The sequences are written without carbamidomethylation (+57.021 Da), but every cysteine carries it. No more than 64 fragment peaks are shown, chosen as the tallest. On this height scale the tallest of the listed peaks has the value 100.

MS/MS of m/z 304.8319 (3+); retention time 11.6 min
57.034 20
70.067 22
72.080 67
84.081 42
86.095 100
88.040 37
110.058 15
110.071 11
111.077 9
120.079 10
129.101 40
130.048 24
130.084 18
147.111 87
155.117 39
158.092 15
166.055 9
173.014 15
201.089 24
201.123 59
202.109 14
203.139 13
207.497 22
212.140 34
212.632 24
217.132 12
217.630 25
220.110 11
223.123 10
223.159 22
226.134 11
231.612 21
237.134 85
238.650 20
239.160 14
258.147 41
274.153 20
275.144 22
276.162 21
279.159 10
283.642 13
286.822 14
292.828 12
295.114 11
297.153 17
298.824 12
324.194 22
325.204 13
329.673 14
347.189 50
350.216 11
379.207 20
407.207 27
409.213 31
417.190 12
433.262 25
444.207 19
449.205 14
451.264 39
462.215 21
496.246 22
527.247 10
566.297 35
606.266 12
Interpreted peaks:
* 72.08 = immonium V
* 84.08 = immonium K-NH3
* 86.10 = immonium L/I
* 110.07 = immonium H
* 129.10 = y1-H2O
* 130.08 = y1-NH3
* 147.11 = y1
* 217.13 = b4-H2O++
* 226.13 = b4++
* 231.61 = y4++
* 237.13 = b2
* 258.15 = y2-H2O
* 298.82 = precursor-H2O+++
* 329.67 = y6-H2O++
* 347.19 = y3
* 350.22 = b3
* 407.21 = y7++
* 433.26 = b4-H2O
* 444.21 = y4-H2O
* 451.26 = b4
* 462.22 = y4
* 566.30 = b5
Proposed sequence: VHITDAEK (prob. 99%)
Mods: none | Mass error: +2.9 ppm | Backbone bonds with an ion: 6 of 7 | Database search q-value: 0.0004 | From protein: alpha-D-xyloside xylohydrolase (L484_014667, W9SB70) | Precursor neutral mass: 911.474 Da

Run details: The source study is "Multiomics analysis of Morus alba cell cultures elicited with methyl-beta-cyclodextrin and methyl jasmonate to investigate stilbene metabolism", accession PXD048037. The sample under study is from Morus alba. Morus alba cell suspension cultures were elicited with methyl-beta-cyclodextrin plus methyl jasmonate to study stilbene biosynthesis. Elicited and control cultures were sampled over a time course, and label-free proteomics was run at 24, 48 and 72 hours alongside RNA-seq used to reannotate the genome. Digestion enzyme: trypsin. Acquired on 6550 iFunnel Q-TOF LC/MS with CID.